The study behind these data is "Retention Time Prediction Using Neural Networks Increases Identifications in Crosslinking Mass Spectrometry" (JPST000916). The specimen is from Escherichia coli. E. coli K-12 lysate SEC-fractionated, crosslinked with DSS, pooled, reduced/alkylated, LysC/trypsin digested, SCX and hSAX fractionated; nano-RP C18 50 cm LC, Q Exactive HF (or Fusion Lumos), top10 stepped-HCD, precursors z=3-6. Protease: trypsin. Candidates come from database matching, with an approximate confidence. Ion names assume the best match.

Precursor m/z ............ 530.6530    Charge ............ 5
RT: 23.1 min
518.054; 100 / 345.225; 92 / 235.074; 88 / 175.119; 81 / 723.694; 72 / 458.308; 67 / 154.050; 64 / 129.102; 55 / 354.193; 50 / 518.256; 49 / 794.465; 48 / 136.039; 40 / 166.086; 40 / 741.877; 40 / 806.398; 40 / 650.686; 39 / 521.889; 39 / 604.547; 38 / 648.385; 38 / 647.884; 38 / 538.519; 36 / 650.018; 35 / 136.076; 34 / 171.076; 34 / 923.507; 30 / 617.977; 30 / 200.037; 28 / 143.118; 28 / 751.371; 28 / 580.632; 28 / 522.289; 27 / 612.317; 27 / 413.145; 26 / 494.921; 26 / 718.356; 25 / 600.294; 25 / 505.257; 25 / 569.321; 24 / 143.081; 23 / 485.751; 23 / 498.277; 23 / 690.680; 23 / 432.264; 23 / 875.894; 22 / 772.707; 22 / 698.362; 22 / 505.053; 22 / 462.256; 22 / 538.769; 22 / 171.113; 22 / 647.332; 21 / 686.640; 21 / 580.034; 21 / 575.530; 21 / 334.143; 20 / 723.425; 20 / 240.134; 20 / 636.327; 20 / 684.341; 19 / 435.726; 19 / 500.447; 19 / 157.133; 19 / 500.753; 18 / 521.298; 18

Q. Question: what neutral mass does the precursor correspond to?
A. That works out to 2648.229 Da: (m/z − 1.00728) × 5.

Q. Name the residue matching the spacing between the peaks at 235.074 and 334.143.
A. The gap amounts to 99.069; the matching residue is valine (V) at residue mass 99.068.

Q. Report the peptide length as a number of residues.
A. 24 residues in total.

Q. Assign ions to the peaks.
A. 175.119 = y1; 345.225 = y3; 458.308 = y4; 723.425 = y7; 794.465 = y8; 923.507 = y9; 462.256 = y9++; 354.193 = y10+++; 612.317 = y11++; 698.362 = y13++; 741.877 = y14++; 494.921 = y14+++; 806.398 = y15++; 580.632 = y16+++; 723.694 = y20+++; 772.707 = y21+++; 235.074 = b2; 334.143 = b3; 171.076 = b2-CH4SO; 136.076 = immonium Y

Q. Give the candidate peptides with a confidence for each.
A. SM[+15.9949]VM[+15.9949]TEAQKESTAYHEAGHAIIGR
Estimated probability: 99%

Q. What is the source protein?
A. ATP-dependent zinc metalloprotease FtsH (ftsH, Q8X9L0), residues 400 to 423.

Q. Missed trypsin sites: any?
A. Cleavage was missed after K9, for a total of 1.

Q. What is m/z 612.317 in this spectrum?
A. m/z 612.317 is y11++: the last 11 residues (YHEAGHAIIGR), charge 2+.

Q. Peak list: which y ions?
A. y1, y3, y4, y7, y8, y9, y10, y11, y13, y14, y15, y16, y20 and y21.